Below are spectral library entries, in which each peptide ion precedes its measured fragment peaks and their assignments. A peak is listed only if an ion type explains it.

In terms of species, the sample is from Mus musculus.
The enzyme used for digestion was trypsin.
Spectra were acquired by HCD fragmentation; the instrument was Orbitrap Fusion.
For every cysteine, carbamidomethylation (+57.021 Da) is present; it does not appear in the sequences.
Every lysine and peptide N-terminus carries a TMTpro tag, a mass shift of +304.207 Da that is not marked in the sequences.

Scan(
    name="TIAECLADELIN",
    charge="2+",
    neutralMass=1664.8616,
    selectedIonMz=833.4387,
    peak_mz=[246.145,300.156,406.263,460.187,519.348,590.385,719.429,851.463,879.459,992.543,1063.582,1178.607,1307.649],
    y=[9,10,18,12,29,46,79,10,100,34,26,23,27],
    ann=["y2","int. LAD","b1","int. CLAD","b2","b3","b4","a5","b5","b6","b7","b8","b9"]
)
Confidence: 99%